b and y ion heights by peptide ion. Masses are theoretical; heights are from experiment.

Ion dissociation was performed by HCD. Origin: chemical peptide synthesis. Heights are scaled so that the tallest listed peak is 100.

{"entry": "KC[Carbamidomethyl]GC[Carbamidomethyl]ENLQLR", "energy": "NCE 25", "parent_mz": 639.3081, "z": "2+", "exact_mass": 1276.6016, "ms2": [
  {"mz": 175.119, "intensity": 15, "ion": "y(1)"},
  {"mz": 288.203, "intensity": 8, "ion": "y(2)"},
  {"mz": 289.133, "intensity": 19, "ion": "b(2)"},
  {"mz": 346.154, "intensity": 2, "ion": "b(3)"},
  {"mz": 416.262, "intensity": 10, "ion": "y(3)"},
  {"mz": 466.735, "intensity": 2, "ion": "y(7)++"},
  {"mz": 506.185, "intensity": 4, "ion": "b(4)"},
  {"mz": 529.346, "intensity": 7, "ion": "y(4)"},
  {"mz": 552.252, "intensity": 2, "ion": "b(9)++"},
  {"mz": 575.261, "intensity": 58, "ion": "y(9)++"},
  {"mz": 635.228, "intensity": 10, "ion": "b(5)"},
  {"mz": 643.389, "intensity": 15, "ion": "y(5)"},
  {"mz": 749.271, "intensity": 2, "ion": "b(6)"},
  {"mz": 772.431, "intensity": 9, "ion": "y(6)"},
  {"mz": 862.355, "intensity": 7, "ion": "b(7)"},
  {"mz": 932.462, "intensity": 8, "ion": "y(7)"},
  {"mz": 989.483, "intensity": 69, "ion": "y(8)"},
  {"mz": 1103.497, "intensity": 9, "ion": "b(9)"},
  {"mz": 1149.514, "intensity": 100, "ion": "y(9)"}
]}

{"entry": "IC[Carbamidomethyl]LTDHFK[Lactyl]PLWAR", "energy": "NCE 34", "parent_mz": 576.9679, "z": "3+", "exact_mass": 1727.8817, "ms2": [
  {"mz": 175.119, "intensity": 19, "ion": "y(1)"},
  {"mz": 246.156, "intensity": 9, "ion": "y(2)"},
  {"mz": 321.690, "intensity": 2, "ion": "y(5)++"},
  {"mz": 432.235, "intensity": 11, "ion": "y(3)"},
  {"mz": 495.282, "intensity": 1, "ion": "y(7)++"},
  {"mz": 545.319, "intensity": 5, "ion": "y(4)"},
  {"mz": 563.811, "intensity": 26, "ion": "y(8)++"},
  {"mz": 621.325, "intensity": 14, "ion": "y(9)++"},
  {"mz": 642.372, "intensity": 100, "ion": "y(5)"},
  {"mz": 671.849, "intensity": 23, "ion": "y(10)++"},
  {"mz": 728.391, "intensity": 38, "ion": "y(11)++"},
  {"mz": 740.340, "intensity": 2, "ion": "b(6)"},
  {"mz": 842.488, "intensity": 47, "ion": "y(6)"},
  {"mz": 989.557, "intensity": 59, "ion": "y(7)"},
  {"mz": 1126.616, "intensity": 14, "ion": "y(8)"},
  {"mz": 1241.643, "intensity": 10, "ion": "y(9)"},
  {"mz": 1342.690, "intensity": 11, "ion": "y(10)"}
]}

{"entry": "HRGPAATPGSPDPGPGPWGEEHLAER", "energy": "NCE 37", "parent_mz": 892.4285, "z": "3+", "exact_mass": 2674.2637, "ms2": [
  {"mz": 175.119, "intensity": 25, "ion": "y(1)"},
  {"mz": 260.143, "intensity": 2, "ion": "b(5)++"},
  {"mz": 294.167, "intensity": 16, "ion": "b(2)"},
  {"mz": 295.662, "intensity": 2, "ion": "b(6)++"},
  {"mz": 304.162, "intensity": 9, "ion": "y(2)"},
  {"mz": 313.174, "intensity": 2, "ion": "y(5)++"},
  {"mz": 346.185, "intensity": 8, "ion": "b(7)++"},
  {"mz": 351.189, "intensity": 3, "ion": "b(3)"},
  {"mz": 375.199, "intensity": 23, "ion": "y(3)"},
  {"mz": 394.712, "intensity": 2, "ion": "b(8)++"},
  {"mz": 423.222, "intensity": 8, "ion": "b(9)++"},
  {"mz": 466.738, "intensity": 6, "ion": "b(10)++"},
  {"mz": 470.728, "intensity": 5, "ion": "y(8)++"},
  {"mz": 488.283, "intensity": 19, "ion": "y(4)"},
  {"mz": 519.279, "intensity": 5, "ion": "b(5)"},
  {"mz": 563.767, "intensity": 13, "ion": "y(9)++"},
  {"mz": 572.778, "intensity": 10, "ion": "b(12)++"},
  {"mz": 590.316, "intensity": 12, "ion": "b(6)"},
  {"mz": 612.294, "intensity": 39, "ion": "y(10)++"},
  {"mz": 621.305, "intensity": 2, "ion": "b(13)++"},
  {"mz": 625.342, "intensity": 33, "ion": "y(5)"},
  {"mz": 640.805, "intensity": 42, "ion": "y(11)++"},
  {"mz": 649.815, "intensity": 5, "ion": "b(14)++"},
  {"mz": 689.331, "intensity": 53, "ion": "y(12)++"},
  {"mz": 691.363, "intensity": 28, "ion": "b(7)"},
  {"mz": 717.842, "intensity": 29, "ion": "y(13)++"},
  {"mz": 754.384, "intensity": 27, "ion": "y(6)"},
  {"mz": 766.368, "intensity": 57, "ion": "y(14)++"},
  {"mz": 845.438, "intensity": 11, "ion": "b(9)"},
  {"mz": 883.427, "intensity": 15, "ion": "y(7)"},
  {"mz": 932.470, "intensity": 15, "ion": "b(10)"},
  {"mz": 940.448, "intensity": 69, "ion": "y(8)"},
  {"mz": 1029.522, "intensity": 2, "ion": "b(11)"},
  {"mz": 1114.522, "intensity": 2, "ion": "y(22)++"},
  {"mz": 1126.528, "intensity": 32, "ion": "y(9)"},
  {"mz": 1144.549, "intensity": 100, "ion": "b(12)"},
  {"mz": 1223.580, "intensity": 41, "ion": "y(10)"},
  {"mz": 1280.602, "intensity": 26, "ion": "y(11)"},
  {"mz": 1298.624, "intensity": 14, "ion": "b(14)"},
  {"mz": 1377.655, "intensity": 26, "ion": "y(12)"},
  {"mz": 1434.676, "intensity": 15, "ion": "y(13)"},
  {"mz": 1452.698, "intensity": 3, "ion": "b(16)"},
  {"mz": 1531.729, "intensity": 26, "ion": "y(14)"}
]}

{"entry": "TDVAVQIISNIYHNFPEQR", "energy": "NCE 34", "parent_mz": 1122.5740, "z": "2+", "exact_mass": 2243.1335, "ms2": [
  {"mz": 175.119, "intensity": 51, "ion": "y(1)"},
  {"mz": 217.082, "intensity": 10, "ion": "b(2)"},
  {"mz": 316.150, "intensity": 17, "ion": "b(3)"},
  {"mz": 387.187, "intensity": 35, "ion": "b(4)"},
  {"mz": 486.256, "intensity": 10, "ion": "b(5)"},
  {"mz": 529.273, "intensity": 17, "ion": "y(4)"},
  {"mz": 676.341, "intensity": 12, "ion": "y(5)"},
  {"mz": 790.384, "intensity": 11, "ion": "y(6)"},
  {"mz": 927.443, "intensity": 12, "ion": "y(7)"},
  {"mz": 1035.518, "intensity": 100, "ion": "b(18)++"},
  {"mz": 1090.506, "intensity": 10, "ion": "y(8)"},
  {"mz": 1203.591, "intensity": 7, "ion": "y(9)"},
  {"mz": 1404.666, "intensity": 25, "ion": "y(11)"},
  {"mz": 1517.750, "intensity": 25, "ion": "y(12)"},
  {"mz": 1630.834, "intensity": 7, "ion": "y(13)"}
]}

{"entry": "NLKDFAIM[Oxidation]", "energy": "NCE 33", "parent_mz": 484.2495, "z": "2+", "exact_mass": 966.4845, "ms2": [
  {"mz": 166.053, "intensity": 100, "ion": "y(1)"},
  {"mz": 228.134, "intensity": 5, "ion": "b(2)"},
  {"mz": 279.137, "intensity": 17, "ion": "y(2)"},
  {"mz": 350.174, "intensity": 1, "ion": "y(3)"},
  {"mz": 356.229, "intensity": 5, "ion": "b(3)"},
  {"mz": 471.256, "intensity": 8, "ion": "b(4)"},
  {"mz": 618.325, "intensity": 6, "ion": "b(5)"},
  {"mz": 689.362, "intensity": 18, "ion": "b(6)"},
  {"mz": 740.365, "intensity": 10, "ion": "y(6)"},
  {"mz": 802.446, "intensity": 5, "ion": "b(7)"}
]}

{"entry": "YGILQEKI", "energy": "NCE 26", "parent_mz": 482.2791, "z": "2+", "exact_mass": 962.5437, "ms2": [
  {"mz": 132.102, "intensity": 20, "ion": "y(1)"},
  {"mz": 221.092, "intensity": 46, "ion": "b(2)"},
  {"mz": 260.197, "intensity": 28, "ion": "y(2)"},
  {"mz": 334.176, "intensity": 39, "ion": "b(3)"},
  {"mz": 372.237, "intensity": 9, "ion": "y(6)++"},
  {"mz": 389.239, "intensity": 22, "ion": "y(3)"},
  {"mz": 447.260, "intensity": 9, "ion": "b(4)"},
  {"mz": 517.298, "intensity": 38, "ion": "y(4)"},
  {"mz": 575.319, "intensity": 5, "ion": "b(5)"},
  {"mz": 630.382, "intensity": 100, "ion": "y(5)"},
  {"mz": 704.361, "intensity": 8, "ion": "b(6)"},
  {"mz": 743.466, "intensity": 36, "ion": "y(6)"},
  {"mz": 800.488, "intensity": 91, "ion": "y(7)"},
  {"mz": 832.456, "intensity": 13, "ion": "b(7)"}
]}

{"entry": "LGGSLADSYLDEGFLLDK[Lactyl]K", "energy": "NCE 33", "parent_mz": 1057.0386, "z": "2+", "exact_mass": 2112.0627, "ms2": [
  {"mz": 147.113, "intensity": 13, "ion": "y(1)"},
  {"mz": 171.113, "intensity": 11, "ion": "b(2)"},
  {"mz": 228.134, "intensity": 14, "ion": "b(3)"},
  {"mz": 315.166, "intensity": 33, "ion": "b(4)"},
  {"mz": 347.229, "intensity": 100, "ion": "y(2)"},
  {"mz": 428.250, "intensity": 8, "ion": "b(5)"},
  {"mz": 462.256, "intensity": 54, "ion": "y(3)"},
  {"mz": 499.287, "intensity": 5, "ion": "b(6)"},
  {"mz": 575.340, "intensity": 50, "ion": "y(4)"},
  {"mz": 614.314, "intensity": 9, "ion": "b(7)"},
  {"mz": 688.424, "intensity": 33, "ion": "y(5)"},
  {"mz": 701.346, "intensity": 5, "ion": "b(8)"},
  {"mz": 835.492, "intensity": 12, "ion": "y(6)"},
  {"mz": 864.410, "intensity": 4, "ion": "b(9)"},
  {"mz": 892.514, "intensity": 38, "ion": "y(7)"},
  {"mz": 1021.556, "intensity": 34, "ion": "y(8)"},
  {"mz": 1092.521, "intensity": 2, "ion": "b(11)"},
  {"mz": 1136.583, "intensity": 44, "ion": "y(9)"},
  {"mz": 1249.667, "intensity": 38, "ion": "y(10)"},
  {"mz": 1278.585, "intensity": 3, "ion": "b(13)"},
  {"mz": 1412.731, "intensity": 20, "ion": "y(11)"},
  {"mz": 1499.763, "intensity": 22, "ion": "y(12)"},
  {"mz": 1614.790, "intensity": 23, "ion": "y(13)"},
  {"mz": 1685.827, "intensity": 16, "ion": "y(14)"},
  {"mz": 1798.911, "intensity": 3, "ion": "y(15)"}
]}

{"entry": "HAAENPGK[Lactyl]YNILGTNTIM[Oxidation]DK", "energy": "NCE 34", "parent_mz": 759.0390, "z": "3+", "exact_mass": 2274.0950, "ms2": [
  {"mz": 147.113, "intensity": 23, "ion": "y(1)"},
  {"mz": 209.103, "intensity": 29, "ion": "b(2)"},
  {"mz": 409.175, "intensity": 44, "ion": "y(3)"},
  {"mz": 409.183, "intensity": 44, "ion": "b(4)"},
  {"mz": 439.212, "intensity": 31, "ion": "b(8)++"},
  {"mz": 520.743, "intensity": 17, "ion": "b(9)++"},
  {"mz": 523.226, "intensity": 76, "ion": "b(5)"},
  {"mz": 623.307, "intensity": 12, "ion": "y(5)"},
  {"mz": 634.307, "intensity": 35, "ion": "b(11)++"},
  {"mz": 677.300, "intensity": 37, "ion": "b(7)"},
  {"mz": 838.398, "intensity": 22, "ion": "y(7)"},
  {"mz": 877.416, "intensity": 100, "ion": "b(8)"},
  {"mz": 877.429, "intensity": 100, "ion": "b(16)++"},
  {"mz": 895.419, "intensity": 89, "ion": "y(8)"},
  {"mz": 1008.503, "intensity": 65, "ion": "y(9)"},
  {"mz": 1040.480, "intensity": 21, "ion": "b(9)"},
  {"mz": 1121.587, "intensity": 20, "ion": "y(10)"},
  {"mz": 1154.522, "intensity": 58, "ion": "b(10)"},
  {"mz": 1235.630, "intensity": 15, "ion": "y(11)"}
]}

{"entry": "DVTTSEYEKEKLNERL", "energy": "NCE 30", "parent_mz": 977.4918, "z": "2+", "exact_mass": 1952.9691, "ms2": [
  {"mz": 215.103, "intensity": 31, "ion": "b(2)"},
  {"mz": 288.203, "intensity": 15, "ion": "y(2)"},
  {"mz": 316.150, "intensity": 23, "ion": "b(3)"},
  {"mz": 531.289, "intensity": 27, "ion": "y(4)"},
  {"mz": 644.373, "intensity": 35, "ion": "y(5)"},
  {"mz": 725.880, "intensity": 10, "ion": "y(11)++"},
  {"mz": 769.396, "intensity": 26, "ion": "y(12)++"},
  {"mz": 772.468, "intensity": 42, "ion": "y(6)"},
  {"mz": 819.920, "intensity": 56, "ion": "y(13)++"},
  {"mz": 870.444, "intensity": 100, "ion": "y(14)++"},
  {"mz": 901.510, "intensity": 42, "ion": "y(7)"},
  {"mz": 911.945, "intensity": 37, "ion": "b(15)++"},
  {"mz": 919.978, "intensity": 47, "ion": "y(15)++"},
  {"mz": 1029.605, "intensity": 33, "ion": "y(8)"},
  {"mz": 1158.648, "intensity": 33, "ion": "y(9)"},
  {"mz": 1182.516, "intensity": 20, "ion": "b(10)"},
  {"mz": 1310.611, "intensity": 13, "ion": "b(11)"},
  {"mz": 1321.711, "intensity": 38, "ion": "y(10)"},
  {"mz": 1450.754, "intensity": 16, "ion": "y(11)"},
  {"mz": 1537.786, "intensity": 25, "ion": "y(12)"}
]}

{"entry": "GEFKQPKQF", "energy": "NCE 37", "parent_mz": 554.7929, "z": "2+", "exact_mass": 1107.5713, "ms2": [
  {"mz": 166.086, "intensity": 36, "ion": "y(1)"},
  {"mz": 187.071, "intensity": 67, "ion": "b(2)"},
  {"mz": 294.145, "intensity": 42, "ion": "y(2)"},
  {"mz": 334.140, "intensity": 16, "ion": "b(3)"},
  {"mz": 388.227, "intensity": 11, "ion": "y(6)++"},
  {"mz": 408.224, "intensity": 3, "ion": "b(7)++"},
  {"mz": 422.240, "intensity": 25, "ion": "y(3)"},
  {"mz": 461.761, "intensity": 11, "ion": "y(7)++"},
  {"mz": 462.235, "intensity": 19, "ion": "b(4)"},
  {"mz": 472.253, "intensity": 17, "ion": "b(8)++"},
  {"mz": 519.293, "intensity": 82, "ion": "y(4)"},
  {"mz": 590.293, "intensity": 100, "ion": "b(5)"},
  {"mz": 647.351, "intensity": 7, "ion": "y(5)"},
  {"mz": 687.346, "intensity": 12, "ion": "b(6)"},
  {"mz": 775.446, "intensity": 20, "ion": "y(6)"},
  {"mz": 815.441, "intensity": 7, "ion": "b(7)"},
  {"mz": 922.515, "intensity": 11, "ion": "y(7)"},
  {"mz": 943.500, "intensity": 2, "ion": "b(8)"}
]}